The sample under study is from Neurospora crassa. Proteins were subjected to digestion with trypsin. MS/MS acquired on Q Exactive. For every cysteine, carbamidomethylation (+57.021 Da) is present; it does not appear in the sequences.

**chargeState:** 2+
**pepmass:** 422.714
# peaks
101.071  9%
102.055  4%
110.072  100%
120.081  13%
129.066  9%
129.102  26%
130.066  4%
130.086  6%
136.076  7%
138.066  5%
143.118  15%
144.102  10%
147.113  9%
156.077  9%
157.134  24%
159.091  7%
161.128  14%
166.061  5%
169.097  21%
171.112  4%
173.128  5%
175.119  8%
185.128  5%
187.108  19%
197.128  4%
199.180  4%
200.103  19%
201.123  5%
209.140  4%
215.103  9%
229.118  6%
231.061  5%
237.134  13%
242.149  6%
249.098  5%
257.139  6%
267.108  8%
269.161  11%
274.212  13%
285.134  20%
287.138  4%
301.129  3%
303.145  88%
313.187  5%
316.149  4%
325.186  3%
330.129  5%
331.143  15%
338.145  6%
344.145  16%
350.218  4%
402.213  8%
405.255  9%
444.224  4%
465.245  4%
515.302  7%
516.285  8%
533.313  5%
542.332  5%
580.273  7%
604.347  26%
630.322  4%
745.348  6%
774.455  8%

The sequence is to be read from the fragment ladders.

The precursor ion at m/z 422.714 carries charge 2+, so its neutral mass is 843.413 Da.

y ions in order from the C-terminus, measured from water plus a proton (19.018):
y2 303.145: +284.127 = possibly F + H
y3 402.213: +99.068 = V
y4 515.302: +113.089 = L/I
y5 630.322: +115.020 = D
y6 745.348: +115.026 = D
Gap between the last y ion and the whole peptide (MH+): 99.07 = V

Beginning at a proton (1.007), read the b ions from the N-terminus:
b2 215.103: +214.096 = possibly D + V
b3 330.129: +115.026 = D

What the steps support is VDDLV[gap 284.127]; they leave the rest open. Read L as L or I.

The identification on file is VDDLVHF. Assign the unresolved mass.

- HF: calculated 284.127, observed 284.127
Total: 843.413 Da calculated, 843.413 Da from the precursor.

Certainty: 0.98
Annotated peaks:
303.145 → y(2) +HF
402.213 → y(3) +V
515.302 → y(4) +L
630.322 → y(5) +D
745.348 → y(6) +D
215.103 → b(2) +VD
330.129 → b(3) +D
285.134 → y(2)-H2O
187.108 → a(2)
344.145 → int. DDL
350.218 → int. LVH
465.245 → int. DLVH
110.072 → immonium H
120.081 → immonium F